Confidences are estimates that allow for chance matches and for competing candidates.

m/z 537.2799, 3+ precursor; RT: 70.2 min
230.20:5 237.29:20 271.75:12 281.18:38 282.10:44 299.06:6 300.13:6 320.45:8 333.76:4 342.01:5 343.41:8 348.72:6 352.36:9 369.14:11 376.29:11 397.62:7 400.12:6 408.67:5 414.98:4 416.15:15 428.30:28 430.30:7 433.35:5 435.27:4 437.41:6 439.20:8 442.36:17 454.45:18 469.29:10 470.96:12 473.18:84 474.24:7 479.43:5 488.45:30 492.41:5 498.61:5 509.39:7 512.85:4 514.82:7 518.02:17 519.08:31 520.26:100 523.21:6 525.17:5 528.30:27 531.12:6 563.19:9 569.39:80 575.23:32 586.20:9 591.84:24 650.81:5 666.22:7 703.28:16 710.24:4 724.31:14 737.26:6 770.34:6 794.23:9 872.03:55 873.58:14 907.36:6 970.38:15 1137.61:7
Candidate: [+229.1629]-S[+79.9663]K[+229.1629]ESS[+79.9663]PK[+229.1629], probability 0.80 / [+229.1629]-SK[+229.1629]ES[+79.9663]S[+79.9663]PK[+229.1629], probability 0.05
From protein: Methyl-CpG-binding protein 2 (MECP2, P51608); Position in protein: 346-352; Organism: Homo sapiens; Precursor neutral mass: 1608.818 Da
Ions assigned for the leading candidate: y(2)(2+) at 237.29, y(3)-H3PO4(2+) at 271.75, a(1) at 369.14, y(1) at 376.29, b(3)(2+) at 442.36, y(2) at 473.18, y(2) M+1 at 474.24, b(5)-H3PO4(2+) at 520.26, b(5)(2+) at 569.39, y(4)-NH3 at 710.24, b(2)-NH3 at 737.26, b(4) at 970.38

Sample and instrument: The biological material was derived from Homo sapiens. The study examines how short (3 h) amino acid withdrawal remodels the phosphoproteome of cytosolic and nuclear fractions of HEK293T cells. Fractionated samples from fed and starved cells were combined by TMT labelling, enriched for phosphopeptides and split into high-pH fractions. Sample conditions: strain: HEK293T; material: cells; extract: phosphopeptide enrichment (Fe-NTA); fraction: 5. Proteolytic enzyme: trypsin. Instrument: Orbitrap Fusion Lumos; fragmentation: CID. Expect fragment mass errors of up to 0.5 m/z.